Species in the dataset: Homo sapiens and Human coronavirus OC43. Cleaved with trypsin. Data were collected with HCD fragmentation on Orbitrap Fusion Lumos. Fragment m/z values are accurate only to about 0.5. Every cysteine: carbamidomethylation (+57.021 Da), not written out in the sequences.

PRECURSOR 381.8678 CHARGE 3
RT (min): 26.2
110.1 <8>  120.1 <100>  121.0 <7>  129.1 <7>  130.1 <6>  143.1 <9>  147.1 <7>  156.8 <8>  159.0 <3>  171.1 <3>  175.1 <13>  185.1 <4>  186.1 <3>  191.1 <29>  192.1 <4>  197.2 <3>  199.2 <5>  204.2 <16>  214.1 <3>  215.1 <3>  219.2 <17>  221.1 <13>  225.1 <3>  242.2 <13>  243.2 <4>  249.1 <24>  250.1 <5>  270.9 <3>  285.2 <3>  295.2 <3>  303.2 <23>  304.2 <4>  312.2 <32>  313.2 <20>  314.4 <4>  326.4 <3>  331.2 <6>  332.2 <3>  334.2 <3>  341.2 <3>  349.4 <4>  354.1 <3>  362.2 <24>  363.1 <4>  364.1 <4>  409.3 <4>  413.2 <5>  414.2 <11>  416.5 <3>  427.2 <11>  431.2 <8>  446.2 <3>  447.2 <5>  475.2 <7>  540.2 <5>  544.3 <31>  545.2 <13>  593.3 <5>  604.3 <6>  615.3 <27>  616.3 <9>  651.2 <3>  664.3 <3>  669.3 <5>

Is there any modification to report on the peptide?
Yes. Modification list: cyclisation to pyroglutamate on the N-terminus.

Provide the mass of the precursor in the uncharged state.
Evaluating 3 × (m/z − 1.00728) gives 1142.582 Da.

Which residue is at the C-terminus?
Residue: arginine (R).

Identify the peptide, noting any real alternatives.
- (pyro)-QHLLEIDHR [secure]

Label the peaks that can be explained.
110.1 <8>[imm(H)]  120.1 <100>[unassigned]  121.0 <7>[unassigned]  129.1 <7>[unassigned]  130.1 <6>[unassigned]  143.1 <9>[unassigned]  147.1 <7>[unassigned]  156.8 <8>[y2^2]  159.0 <3>[unassigned]  171.1 <3>[unassigned]  175.1 <13>[y1]  185.1 <4>[unassigned]  186.1 <3>[unassigned]  191.1 <29>[unassigned]  192.1 <4>[unassigned]  197.2 <3>[unassigned]  199.2 <5>[unassigned]  204.2 <16>[unassigned]  214.1 <3>[unassigned]  215.1 <3>[unassigned]  219.2 <17>[unassigned]  221.1 <13>[a2]  225.1 <3>[unassigned]  242.2 <13>[unassigned]  243.2 <4>[unassigned]  249.1 <24>[b2]  250.1 <5>[unassigned]  270.9 <3>[unassigned]  285.2 <3>[unassigned]  295.2 <3>[y2-NH3]  303.2 <23>[unassigned]  304.2 <4>[unassigned]  312.2 <32>[y2]  313.2 <20>[unassigned]  314.4 <4>[unassigned]  326.4 <3>[unassigned]  331.2 <6>[unassigned]  332.2 <3>[unassigned]  334.2 <3>[a3]  341.2 <3>[unassigned]  349.4 <4>[unassigned]  354.1 <3>[unassigned]  362.2 <24>[b3]  363.1 <4>[b3+i]  364.1 <4>[unassigned]  409.3 <4>[unassigned]  413.2 <5>[unassigned]  414.2 <11>[unassigned]  416.5 <3>[unassigned]  427.2 <11>[y3]  431.2 <8>[unassigned]  446.2 <3>[unassigned]  447.2 <5>[unassigned]  475.2 <7>[b4]  540.2 <5>[y4]  544.3 <31>[unassigned]  545.2 <13>[unassigned]  593.3 <5>[unassigned]  604.3 <6>[b5]  615.3 <27>[unassigned]  616.3 <9>[unassigned]  651.2 <3>[unassigned]  664.3 <3>[unassigned]  669.3 <5>[y5]

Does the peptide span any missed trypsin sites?
It has none.

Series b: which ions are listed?
b2, b3, b4 and b5.